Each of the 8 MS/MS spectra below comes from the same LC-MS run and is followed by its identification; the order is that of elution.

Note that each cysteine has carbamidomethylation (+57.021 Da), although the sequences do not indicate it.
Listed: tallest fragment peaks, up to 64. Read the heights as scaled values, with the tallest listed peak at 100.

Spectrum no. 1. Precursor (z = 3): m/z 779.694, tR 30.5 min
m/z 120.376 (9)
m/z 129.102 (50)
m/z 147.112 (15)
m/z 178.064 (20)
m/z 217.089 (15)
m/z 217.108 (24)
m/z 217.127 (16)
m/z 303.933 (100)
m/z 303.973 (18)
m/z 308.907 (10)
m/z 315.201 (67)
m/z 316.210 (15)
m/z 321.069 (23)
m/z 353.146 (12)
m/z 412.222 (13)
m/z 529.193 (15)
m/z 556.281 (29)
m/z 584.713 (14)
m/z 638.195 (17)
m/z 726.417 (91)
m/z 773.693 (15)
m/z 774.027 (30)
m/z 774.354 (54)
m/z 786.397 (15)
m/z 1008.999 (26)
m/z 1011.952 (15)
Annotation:
147.112: y1
315.201: y3
726.417: y7
786.397: y14 2+
1008.999: y18 2+
321.069: b2
638.195: b5
584.713: b9 2+
1011.952: b17 2+
129.102: y1-H2O
773.693: prec-H2O 3+
774.027: prec-NH3 3+
412.222: int. PSQV
Suggested sequence: CCTTDKCNQVDTKPSQVPAK (probable, 90%)
Monoisotopic mass: 2336.0559 Da; Neutral mass: 2336.060 Da; Order not fixed by the main ion series: T3-D5, C7-Q9, V10-K13, P14-V17, P18-A19

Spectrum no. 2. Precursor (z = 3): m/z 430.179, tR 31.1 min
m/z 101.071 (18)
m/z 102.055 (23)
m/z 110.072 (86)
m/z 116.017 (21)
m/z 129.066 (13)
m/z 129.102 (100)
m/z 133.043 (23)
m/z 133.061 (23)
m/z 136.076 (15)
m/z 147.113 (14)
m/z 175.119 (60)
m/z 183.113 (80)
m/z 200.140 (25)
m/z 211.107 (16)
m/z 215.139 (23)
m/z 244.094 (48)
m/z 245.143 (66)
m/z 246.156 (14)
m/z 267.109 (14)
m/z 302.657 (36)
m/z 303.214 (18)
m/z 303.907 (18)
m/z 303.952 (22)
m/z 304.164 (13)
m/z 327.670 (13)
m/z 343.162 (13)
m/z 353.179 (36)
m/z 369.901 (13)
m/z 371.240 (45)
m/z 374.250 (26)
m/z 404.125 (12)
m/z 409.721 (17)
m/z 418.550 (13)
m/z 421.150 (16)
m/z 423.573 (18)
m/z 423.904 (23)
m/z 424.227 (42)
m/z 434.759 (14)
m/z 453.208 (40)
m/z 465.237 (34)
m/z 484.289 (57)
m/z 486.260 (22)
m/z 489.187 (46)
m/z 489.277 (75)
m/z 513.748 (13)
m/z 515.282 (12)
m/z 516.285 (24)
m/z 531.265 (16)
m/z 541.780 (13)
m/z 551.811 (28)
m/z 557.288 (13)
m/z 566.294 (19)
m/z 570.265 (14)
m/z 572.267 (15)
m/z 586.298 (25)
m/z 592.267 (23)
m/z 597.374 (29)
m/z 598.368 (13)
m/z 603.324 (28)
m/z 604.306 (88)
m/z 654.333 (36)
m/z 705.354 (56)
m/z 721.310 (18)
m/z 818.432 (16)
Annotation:
147.113: y1
557.288: y4
654.333: y5
327.670: y5 2+
404.125: b3
129.102: y1-H2O
133.043: a1
101.071: Imm-Q
110.072: Imm-H
Suggested sequence: CDQCAPSHWK (probable, 90%)
Monoisotopic mass: 1287.5125 Da; Neutral mass: 1287.515 Da; Order not fixed by the main ion series: C1-Q3, C4-A5, S7-W9

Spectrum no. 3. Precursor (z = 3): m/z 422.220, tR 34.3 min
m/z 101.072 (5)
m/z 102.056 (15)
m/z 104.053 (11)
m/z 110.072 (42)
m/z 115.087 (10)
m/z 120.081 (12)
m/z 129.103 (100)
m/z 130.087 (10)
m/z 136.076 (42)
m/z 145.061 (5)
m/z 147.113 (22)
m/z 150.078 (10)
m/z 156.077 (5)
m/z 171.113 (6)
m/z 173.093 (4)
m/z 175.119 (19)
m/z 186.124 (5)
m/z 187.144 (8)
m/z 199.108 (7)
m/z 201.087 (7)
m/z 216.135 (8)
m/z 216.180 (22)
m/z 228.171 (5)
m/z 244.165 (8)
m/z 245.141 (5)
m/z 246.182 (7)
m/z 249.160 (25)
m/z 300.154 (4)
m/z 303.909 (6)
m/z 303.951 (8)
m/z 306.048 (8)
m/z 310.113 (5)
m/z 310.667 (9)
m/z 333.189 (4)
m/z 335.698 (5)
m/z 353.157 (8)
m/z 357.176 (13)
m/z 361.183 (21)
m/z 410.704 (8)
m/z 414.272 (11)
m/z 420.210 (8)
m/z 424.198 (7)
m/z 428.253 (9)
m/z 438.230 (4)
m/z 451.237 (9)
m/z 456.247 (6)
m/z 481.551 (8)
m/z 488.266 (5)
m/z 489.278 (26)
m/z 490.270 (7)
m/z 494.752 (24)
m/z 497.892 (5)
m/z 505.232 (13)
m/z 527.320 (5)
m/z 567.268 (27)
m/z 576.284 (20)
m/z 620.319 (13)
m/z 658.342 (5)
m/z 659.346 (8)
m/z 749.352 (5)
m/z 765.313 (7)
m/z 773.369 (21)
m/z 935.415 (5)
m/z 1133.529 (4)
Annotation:
147.113: y1
246.182: y2
414.272: y4
658.342: y6
773.369: y7
451.237: y8 2+
494.752: y9 2+
576.284: y10 2+
129.103: y1-H2O
130.087: y1-NH3
353.157: b6-NH3 2+
249.160: a2
102.056: Imm-E
136.076: Imm-Y
Suggested sequence: LYSKDDEPAVK (confident, 99%)
Monoisotopic mass: 1263.6347 Da; Neutral mass: 1263.638 Da; Order not fixed by the main ion series: D6-E7, P8-A9
Likely co-fragmented peptide: VKAEVAAGDHPTDAEMKGER (5+, m/z 423.01): y1 175.119, b2 228.171, y3 361.183, b4 428.253, y4 489.278, b5 527.320, y5 620.319, y10 1133.529

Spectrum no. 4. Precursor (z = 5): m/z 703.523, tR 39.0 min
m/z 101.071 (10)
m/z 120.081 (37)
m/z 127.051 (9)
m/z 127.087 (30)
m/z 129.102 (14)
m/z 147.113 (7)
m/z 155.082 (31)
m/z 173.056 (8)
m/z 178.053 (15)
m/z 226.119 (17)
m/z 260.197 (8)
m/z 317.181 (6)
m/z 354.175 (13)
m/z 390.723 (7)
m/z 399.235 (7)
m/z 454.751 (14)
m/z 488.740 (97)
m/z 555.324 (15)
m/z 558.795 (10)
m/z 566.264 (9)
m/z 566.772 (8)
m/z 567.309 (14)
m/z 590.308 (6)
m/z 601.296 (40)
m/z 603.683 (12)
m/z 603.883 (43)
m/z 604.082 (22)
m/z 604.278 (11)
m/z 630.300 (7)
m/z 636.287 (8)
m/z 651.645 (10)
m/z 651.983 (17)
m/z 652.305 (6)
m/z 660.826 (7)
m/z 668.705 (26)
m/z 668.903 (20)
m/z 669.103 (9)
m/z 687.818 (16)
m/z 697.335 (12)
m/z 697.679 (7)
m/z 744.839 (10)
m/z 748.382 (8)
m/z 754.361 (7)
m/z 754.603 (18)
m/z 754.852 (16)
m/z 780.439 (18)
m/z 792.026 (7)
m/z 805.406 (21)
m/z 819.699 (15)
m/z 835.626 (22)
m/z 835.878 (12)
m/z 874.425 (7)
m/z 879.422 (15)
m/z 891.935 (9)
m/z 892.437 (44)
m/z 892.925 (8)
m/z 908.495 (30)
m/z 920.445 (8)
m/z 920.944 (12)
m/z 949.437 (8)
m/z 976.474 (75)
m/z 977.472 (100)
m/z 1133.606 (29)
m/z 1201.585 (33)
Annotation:
147.113: y1
260.197: y2
590.308: y5
748.382: y7
805.406: y8
892.437: y9
920.944: y17 2+
949.437: y18 2+
354.175: b10 3+
566.264: b11 2+
630.300: b13 2+
687.818: b14 2+
744.839: b15 2+
792.026: b23 3+
129.102: y1-H2O
874.425: y9-H2O
754.361: y14-H2O 2+
754.852: y14-NH3 2+
101.071: Imm-Q
120.081: Imm-F
Suggested sequence: SSSKDSRPSQAAGDNQGDEAKEQTFSGGTSQDIK (probable, 90%)
Monoisotopic mass: 3512.5888 Da; Neutral mass: 3512.579 Da; Order not fixed by the main ion series: S1-Q10, A12-G13, D18-Q23, T24-F25, G28-T29, S30-D32
Likely co-fragmented peptide: KIGQQPQQPGAPPQQDYTK (3+, m/z 703.70): b5 555.324, b7 780.439, y7 879.422, b8 908.495, y8 976.474, b11 1133.606, y11 1201.585

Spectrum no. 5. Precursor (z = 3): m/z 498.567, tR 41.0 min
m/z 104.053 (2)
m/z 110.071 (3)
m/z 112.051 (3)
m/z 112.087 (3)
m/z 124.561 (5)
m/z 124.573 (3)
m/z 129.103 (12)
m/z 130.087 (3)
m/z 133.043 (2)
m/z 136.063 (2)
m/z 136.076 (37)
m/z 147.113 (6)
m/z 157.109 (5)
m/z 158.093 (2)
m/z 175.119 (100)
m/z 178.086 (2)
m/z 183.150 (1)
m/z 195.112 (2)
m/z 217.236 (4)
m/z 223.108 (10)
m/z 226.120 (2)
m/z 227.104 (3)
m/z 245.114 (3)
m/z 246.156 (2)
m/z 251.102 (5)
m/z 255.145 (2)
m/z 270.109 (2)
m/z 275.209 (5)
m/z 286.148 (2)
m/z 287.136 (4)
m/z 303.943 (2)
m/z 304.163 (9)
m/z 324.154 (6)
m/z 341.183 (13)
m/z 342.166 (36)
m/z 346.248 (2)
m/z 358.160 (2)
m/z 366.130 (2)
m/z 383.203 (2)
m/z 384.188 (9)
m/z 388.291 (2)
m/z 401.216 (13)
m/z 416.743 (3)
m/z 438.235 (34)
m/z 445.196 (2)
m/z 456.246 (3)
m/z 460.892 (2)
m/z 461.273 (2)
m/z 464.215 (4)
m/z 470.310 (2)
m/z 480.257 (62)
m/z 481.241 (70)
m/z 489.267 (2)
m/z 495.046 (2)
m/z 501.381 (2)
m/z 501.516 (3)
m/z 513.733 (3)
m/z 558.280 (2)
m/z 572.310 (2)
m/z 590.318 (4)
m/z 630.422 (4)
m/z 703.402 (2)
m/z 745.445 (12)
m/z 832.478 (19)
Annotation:
147.113: y1
275.209: y2
346.248: y3
461.273: y4
590.318: y5
703.402: y6
129.103: y1-H2O
130.087: y1-NH3
572.310: y5-H2O
104.053: Imm-M
110.071: Imm-H
133.043: Imm-C(cam)
Suggested sequence: MNHFTCLEDAKK (probable, 90%)
Monoisotopic mass: 1492.6803 Da; Neutral mass: 1492.679 Da; Order not fixed by the main ion series: M1-C6

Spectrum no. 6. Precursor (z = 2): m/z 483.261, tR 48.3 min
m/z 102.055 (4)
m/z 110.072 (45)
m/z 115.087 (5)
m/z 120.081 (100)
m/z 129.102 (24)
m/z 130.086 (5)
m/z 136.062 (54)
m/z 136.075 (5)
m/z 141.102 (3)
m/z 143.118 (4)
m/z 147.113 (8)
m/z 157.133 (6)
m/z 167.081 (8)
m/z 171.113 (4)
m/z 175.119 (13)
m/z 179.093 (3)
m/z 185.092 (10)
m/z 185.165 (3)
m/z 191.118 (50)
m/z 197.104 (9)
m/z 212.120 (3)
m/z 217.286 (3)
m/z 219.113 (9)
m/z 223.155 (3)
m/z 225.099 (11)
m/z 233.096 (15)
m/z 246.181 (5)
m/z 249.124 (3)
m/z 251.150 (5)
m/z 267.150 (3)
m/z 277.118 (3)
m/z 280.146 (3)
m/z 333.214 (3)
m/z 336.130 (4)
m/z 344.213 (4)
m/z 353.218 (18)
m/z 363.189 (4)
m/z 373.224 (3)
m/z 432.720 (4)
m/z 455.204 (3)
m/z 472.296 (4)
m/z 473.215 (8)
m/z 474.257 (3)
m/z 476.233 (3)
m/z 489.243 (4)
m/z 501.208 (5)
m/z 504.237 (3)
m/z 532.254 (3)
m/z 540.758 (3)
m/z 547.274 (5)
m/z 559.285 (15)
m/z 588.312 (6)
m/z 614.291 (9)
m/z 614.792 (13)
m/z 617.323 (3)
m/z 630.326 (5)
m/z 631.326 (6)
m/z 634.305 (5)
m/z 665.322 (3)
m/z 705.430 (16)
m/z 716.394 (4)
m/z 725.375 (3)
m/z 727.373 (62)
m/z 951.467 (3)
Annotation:
147.113: y1
333.214: y3
705.430: y6
353.218: y6 2+
129.102: y1-H2O
130.086: y1-NH3
344.213: y6-H2O 2+
102.055: a1
233.096: a2
474.257: prec-H2O 2+
373.224: int. PFK
120.081: Imm-F
Suggested sequence: EMPFKVSK (probable, 90%)
Monoisotopic mass: 964.5052 Da; Neutral mass: 964.507 Da; Order not fixed by the main ion series: E1-M2, P3-K5, V6-S7

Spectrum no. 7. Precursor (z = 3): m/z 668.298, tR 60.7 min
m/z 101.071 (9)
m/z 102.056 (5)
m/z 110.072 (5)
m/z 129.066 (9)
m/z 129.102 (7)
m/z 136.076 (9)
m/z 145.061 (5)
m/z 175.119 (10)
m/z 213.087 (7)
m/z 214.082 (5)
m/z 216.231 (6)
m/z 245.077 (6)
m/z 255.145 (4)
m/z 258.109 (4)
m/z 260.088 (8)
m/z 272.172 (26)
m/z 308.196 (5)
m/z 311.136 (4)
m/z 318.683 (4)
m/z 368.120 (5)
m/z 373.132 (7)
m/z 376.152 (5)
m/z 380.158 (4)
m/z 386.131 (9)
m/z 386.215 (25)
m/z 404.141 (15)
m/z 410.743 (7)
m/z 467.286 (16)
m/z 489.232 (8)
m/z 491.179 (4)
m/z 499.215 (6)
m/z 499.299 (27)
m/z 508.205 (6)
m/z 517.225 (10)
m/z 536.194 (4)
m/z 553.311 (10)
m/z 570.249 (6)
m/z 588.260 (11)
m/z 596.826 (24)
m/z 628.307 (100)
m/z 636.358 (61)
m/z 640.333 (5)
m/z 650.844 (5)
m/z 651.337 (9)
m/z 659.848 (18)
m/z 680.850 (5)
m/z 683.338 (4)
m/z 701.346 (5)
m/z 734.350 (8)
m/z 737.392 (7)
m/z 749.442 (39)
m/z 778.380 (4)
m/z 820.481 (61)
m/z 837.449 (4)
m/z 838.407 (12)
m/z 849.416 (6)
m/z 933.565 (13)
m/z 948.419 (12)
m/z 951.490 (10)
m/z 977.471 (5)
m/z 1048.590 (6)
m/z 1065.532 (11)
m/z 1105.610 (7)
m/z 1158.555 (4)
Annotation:
175.119: y1
948.419: y8
1158.555: y10
628.307: y11 2+
734.350: y13 2+
129.066: b2
258.109: b3
373.132: b4
536.194: b5
101.071: a2
508.205: a5
308.196: int. PPL
376.152: int. DYP
491.179: int. DYPD
102.056: Imm-E
110.072: Imm-H
136.076: Imm-Y
Suggested sequence: GAEDYPDPPLPHSYSSDR (probable, 90%)
Monoisotopic mass: 2001.8704 Da; Neutral mass: 2001.872 Da; Order not fixed by the main ion series: G1-A2, P6-D7, P9-L10, P11-D17

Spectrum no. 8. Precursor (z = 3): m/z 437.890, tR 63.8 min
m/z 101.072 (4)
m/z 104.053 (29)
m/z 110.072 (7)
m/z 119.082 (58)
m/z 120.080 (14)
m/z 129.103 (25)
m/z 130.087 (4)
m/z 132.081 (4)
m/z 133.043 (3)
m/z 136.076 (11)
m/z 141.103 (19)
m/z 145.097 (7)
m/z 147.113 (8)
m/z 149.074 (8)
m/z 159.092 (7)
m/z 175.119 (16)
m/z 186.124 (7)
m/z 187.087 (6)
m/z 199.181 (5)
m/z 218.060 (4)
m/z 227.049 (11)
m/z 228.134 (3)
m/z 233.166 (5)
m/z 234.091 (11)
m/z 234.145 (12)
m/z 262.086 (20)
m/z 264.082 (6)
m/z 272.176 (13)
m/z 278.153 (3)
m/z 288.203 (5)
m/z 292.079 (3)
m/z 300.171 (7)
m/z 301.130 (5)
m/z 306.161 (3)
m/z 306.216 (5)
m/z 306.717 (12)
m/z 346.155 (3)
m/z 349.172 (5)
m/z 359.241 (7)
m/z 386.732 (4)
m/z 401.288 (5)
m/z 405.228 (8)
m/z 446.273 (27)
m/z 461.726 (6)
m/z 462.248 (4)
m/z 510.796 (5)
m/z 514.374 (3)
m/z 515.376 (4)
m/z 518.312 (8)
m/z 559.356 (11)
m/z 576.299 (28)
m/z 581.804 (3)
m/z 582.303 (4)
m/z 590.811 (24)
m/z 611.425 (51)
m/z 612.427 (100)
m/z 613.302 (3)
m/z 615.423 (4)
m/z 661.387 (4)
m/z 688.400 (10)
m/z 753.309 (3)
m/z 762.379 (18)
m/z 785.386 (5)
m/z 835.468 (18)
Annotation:
175.119: y1
288.203: y2
359.241: y3
446.273: y4
559.356: y5
688.400: y6
835.468: y7
510.796: y9 2+
590.811: y10 2+
292.079: b2
753.309: b6
581.804: y10-H2O 2+
582.303: y10-NH3 2+
264.082: a2
346.155: int. CGK
104.053: Imm-M
120.080: Imm-F
133.043: Imm-C(cam)
Suggested sequence: MCGKFEISAIR (confident, 99%)
Monoisotopic mass: 1310.6475 Da; Neutral mass: 1310.648 Da; Order not fixed by the main ion series: G3-K4

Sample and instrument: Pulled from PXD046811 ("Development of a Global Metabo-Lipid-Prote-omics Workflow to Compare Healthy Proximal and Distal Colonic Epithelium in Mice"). The sample was taken from Mus musculus. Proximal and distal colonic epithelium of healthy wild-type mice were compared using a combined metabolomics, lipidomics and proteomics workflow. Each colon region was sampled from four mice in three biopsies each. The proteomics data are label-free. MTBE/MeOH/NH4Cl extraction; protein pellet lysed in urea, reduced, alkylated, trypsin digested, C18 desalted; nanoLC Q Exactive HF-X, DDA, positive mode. Recorded for this sample: genotype: wild type; health: healthy. The sample was digested using trypsin. Acquisition details: instrument Q Exactive HF-X, fragmentation HCD.